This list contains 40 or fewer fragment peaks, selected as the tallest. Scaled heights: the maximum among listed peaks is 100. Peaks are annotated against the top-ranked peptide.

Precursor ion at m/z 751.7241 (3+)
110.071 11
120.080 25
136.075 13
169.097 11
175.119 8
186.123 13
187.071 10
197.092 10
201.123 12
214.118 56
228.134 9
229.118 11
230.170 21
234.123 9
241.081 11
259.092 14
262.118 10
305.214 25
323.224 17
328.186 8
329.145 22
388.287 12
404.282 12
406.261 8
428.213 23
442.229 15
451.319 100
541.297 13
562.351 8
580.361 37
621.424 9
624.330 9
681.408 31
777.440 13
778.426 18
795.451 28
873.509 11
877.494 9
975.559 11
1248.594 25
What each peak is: {"451.319": "y1", "214.118": "b2", "580.361": "y2", "681.408": "y3", "795.451": "y4", "120.080": "F immonium", "305.214": "cleaved tag", "428.213": "b4", "329.145": "internal-NVD", "778.426": "y4-NH3", "442.229": "internal-NVDI", "259.092": "internal-EE", "541.297": "b5", "186.123": "a2", "777.440": "y4-H2O", "201.123": "internal-DI-CO", "241.081": "internal-EE-H2O", "229.118": "internal-DI", "187.071": "internal-GE", "197.092": "b2-NH3", "262.118": "internal-NF", "228.134": "internal-IN", "877.494": "y5-NH3", "234.123": "internal-NF-CO", "328.186": "internal-VDI", "562.351": "y2-H2O"}
Possible sequences: {"VNVDIINFGEEEVNTEK(tmtpro)": 0.90}
Molecular formula: C92[13C]7H158N22[15N]2O35; Theoretical neutral mass: 2252.1497 Da; Precursor mass error: +0.3 ppm; Explained intensity: 75%; Bond coverage: 7 of 16; Source protein: 26S proteasome non-ATPase regulatory subunit 4 (Psmd4, O35226); Location: 136-152; Protein's organism: Mus musculus; Observed mass: 2252.150 Da; Residues the ladder does not order: V1-N2, V3-D4, I6-V13

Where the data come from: Source organism: Mus musculus. Sample conditions: material: chondrocytes; extract: total protein (unenriched); fraction: 01. Peptides were generated by digestion with trypsin. Data were collected on Orbitrap Fusion Lumos.